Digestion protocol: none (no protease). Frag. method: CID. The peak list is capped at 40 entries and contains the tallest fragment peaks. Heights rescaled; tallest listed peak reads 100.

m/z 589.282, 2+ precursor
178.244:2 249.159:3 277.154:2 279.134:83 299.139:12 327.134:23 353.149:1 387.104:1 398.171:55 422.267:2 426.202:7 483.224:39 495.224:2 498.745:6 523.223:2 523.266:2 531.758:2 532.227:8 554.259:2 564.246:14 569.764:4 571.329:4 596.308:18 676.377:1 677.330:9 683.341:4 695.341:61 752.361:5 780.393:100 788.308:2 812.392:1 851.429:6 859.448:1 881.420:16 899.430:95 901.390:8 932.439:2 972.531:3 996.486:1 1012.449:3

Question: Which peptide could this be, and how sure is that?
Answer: YYAPSIGFPY, 0.99

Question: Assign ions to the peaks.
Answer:
m/z 279.134: y(2)
m/z 299.139: a(2)
m/z 327.134: b(2)
m/z 398.171: b(3)
m/z 426.202: y(3)
m/z 483.224: y(4)
m/z 495.224: b(4)
m/z 564.246: b(5)-H2O
m/z 596.308: y(5)
m/z 677.330: b(6)-H2O
m/z 683.341: y(6)
m/z 695.341: b(6)
m/z 752.361: b(7)
m/z 780.393: y(7)
m/z 851.429: y(8)
m/z 881.420: b(8)-H2O
m/z 899.430: b(8)
m/z 996.486: b(9)

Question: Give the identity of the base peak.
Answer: Identity of m/z 780.393: y(7) - the last 7 residues (PSIGFPY), charge 1+.

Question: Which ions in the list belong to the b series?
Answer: b2, b3, b4, b6, b7, b8 and b9.

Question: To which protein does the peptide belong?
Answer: YTH domain-containing family protein 3 (YTHDF3, Q7Z739), residues 60 to 69.